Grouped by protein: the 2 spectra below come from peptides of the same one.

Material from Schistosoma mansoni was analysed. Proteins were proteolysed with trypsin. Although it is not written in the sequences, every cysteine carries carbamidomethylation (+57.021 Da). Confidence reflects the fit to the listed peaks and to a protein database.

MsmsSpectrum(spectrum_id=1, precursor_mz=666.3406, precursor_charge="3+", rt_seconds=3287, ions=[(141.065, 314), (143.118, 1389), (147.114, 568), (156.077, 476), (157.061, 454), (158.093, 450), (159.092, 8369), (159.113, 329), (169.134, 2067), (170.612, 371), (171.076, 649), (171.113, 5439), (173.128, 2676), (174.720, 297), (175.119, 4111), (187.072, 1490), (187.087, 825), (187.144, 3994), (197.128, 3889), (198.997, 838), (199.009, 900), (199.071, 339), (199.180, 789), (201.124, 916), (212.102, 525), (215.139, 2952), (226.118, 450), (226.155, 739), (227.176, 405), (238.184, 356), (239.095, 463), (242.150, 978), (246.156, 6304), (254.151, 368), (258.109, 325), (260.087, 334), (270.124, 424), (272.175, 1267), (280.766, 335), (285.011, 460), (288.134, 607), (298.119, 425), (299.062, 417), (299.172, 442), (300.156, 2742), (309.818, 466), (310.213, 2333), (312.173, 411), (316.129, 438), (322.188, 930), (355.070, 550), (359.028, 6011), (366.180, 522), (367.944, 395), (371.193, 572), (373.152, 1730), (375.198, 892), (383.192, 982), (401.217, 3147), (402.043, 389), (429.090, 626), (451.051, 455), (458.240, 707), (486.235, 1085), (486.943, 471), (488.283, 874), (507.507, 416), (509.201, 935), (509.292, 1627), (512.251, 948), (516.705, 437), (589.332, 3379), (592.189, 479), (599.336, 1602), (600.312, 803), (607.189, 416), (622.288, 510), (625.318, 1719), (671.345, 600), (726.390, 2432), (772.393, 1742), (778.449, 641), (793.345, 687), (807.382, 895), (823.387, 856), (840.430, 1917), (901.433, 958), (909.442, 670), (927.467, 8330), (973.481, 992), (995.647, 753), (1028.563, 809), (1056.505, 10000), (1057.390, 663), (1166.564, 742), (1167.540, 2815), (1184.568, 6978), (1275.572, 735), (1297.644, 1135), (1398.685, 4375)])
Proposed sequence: LGEWLTLQESNHTLEAR, probability 99%
Assignments: 175.119 (y1), 246.156 (y2), 375.198 (y3), 488.283 (y4), 589.332 (y5), 726.390 (y6), 840.430 (y7), 927.467 (y8), 1056.505 (y9), 1184.568 (y10), 1297.644 (y11), 1398.685 (y12), 171.113 (b2), 300.156 (b3), 486.235 (b4), 158.093 (y1-NH3), 1166.564 (y10-H2O), 1167.540 (y10-NH3), 143.118 (a2), 458.240 (a4), 187.072 (internal GE), 187.144 (internal LT-CO), 197.128 (internal LT-H2O), 215.139 (internal LT), 242.150 (internal LQ), 258.109 (internal QE), 288.134 (internal EW-CO), 298.119 (internal EW-H2O), 316.129 (internal EW), 371.193 (internal LQE), 373.152 (internal GEW), 401.217 (internal WLT), 159.092 (W immonium)

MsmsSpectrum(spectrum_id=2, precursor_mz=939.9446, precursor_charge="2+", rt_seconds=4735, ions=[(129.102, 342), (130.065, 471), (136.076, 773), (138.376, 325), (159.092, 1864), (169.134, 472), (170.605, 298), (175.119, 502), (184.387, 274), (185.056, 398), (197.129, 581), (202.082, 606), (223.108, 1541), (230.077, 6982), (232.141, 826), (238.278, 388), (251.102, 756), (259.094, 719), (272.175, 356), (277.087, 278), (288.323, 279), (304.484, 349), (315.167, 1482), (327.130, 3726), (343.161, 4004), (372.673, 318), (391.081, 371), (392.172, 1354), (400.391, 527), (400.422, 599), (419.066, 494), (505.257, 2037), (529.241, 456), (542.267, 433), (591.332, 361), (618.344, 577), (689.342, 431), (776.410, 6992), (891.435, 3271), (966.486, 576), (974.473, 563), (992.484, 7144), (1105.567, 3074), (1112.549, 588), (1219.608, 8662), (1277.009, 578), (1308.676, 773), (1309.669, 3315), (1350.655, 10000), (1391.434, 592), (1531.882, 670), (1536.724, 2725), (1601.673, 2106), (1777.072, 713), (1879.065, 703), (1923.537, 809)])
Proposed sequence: DNLWMNLTDGTILCGR, probability 99%
Assignments: 175.119 (y1), 232.141 (y2), 392.172 (y3), 505.257 (y4), 618.344 (y5), 776.410 (y7), 891.435 (y8), 992.484 (y9), 1105.567 (y10), 1219.608 (y11), 1350.655 (y12), 1536.724 (y13), 230.077 (b2), 343.161 (b3), 529.241 (b4), 974.473 (y9-H2O), 202.082 (a2), 315.167 (a3), 159.092 (W immonium)

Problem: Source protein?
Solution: Ubiquitin carboxyl-terminal hydrolase (G4LXM5).

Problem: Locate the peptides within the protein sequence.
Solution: DNLWMNLTDGTILCGR (212-227), LGEWLTLQESNHTLEAR (310-326).

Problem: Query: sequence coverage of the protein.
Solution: Residue count: 33 covered of 916 total (4%).